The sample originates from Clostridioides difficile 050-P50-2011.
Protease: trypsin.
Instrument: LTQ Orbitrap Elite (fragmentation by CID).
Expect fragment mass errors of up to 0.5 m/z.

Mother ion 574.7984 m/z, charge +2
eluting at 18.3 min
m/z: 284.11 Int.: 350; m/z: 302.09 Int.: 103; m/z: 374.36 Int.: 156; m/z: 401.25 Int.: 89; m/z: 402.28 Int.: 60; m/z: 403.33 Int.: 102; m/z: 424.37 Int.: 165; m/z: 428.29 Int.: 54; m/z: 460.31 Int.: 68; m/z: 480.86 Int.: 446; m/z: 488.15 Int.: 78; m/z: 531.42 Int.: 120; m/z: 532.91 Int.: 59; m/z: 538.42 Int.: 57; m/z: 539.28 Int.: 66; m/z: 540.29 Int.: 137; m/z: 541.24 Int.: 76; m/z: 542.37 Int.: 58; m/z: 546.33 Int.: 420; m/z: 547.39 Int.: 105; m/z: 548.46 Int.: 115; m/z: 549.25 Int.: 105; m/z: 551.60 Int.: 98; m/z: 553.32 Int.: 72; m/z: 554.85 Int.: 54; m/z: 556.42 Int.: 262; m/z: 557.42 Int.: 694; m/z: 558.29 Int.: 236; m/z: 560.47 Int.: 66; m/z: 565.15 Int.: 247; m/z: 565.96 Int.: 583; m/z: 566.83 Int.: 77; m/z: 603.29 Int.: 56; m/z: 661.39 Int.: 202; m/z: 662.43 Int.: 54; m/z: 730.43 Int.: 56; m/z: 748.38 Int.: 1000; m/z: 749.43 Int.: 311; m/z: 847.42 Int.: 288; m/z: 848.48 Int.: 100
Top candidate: STLVSDGDAKR
Match probability: 99%
PTMs: none; Elemental formula: C46H81N15O19; Precursor error: -0.9 ppm; Bonds covered: 7 of 10; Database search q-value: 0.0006; Protein: Large ribosomal subunit protein bL35 (rpmI, Q189N0); Residues: 47-57; Protein's organism: Clostridioides difficile; Precursor neutral mass: 1147.582 Da
Assignments: 374.36: y3, 546.33: y5, 661.39: y6, 748.38: y7, 847.42: y8, 424.37: y8++, 480.86: y9++, 531.42: y10++, 302.09: b3, 401.25: b4, 488.15: b5, 603.29: b6, 730.43: y7-H2O, 284.11: b3-H2O, 460.31: a5, 565.96: precursor-H2O++, 547.39: y5 M+1, 662.43: y6 M+1, 749.43: y7 M+1, 848.48: y8 M+1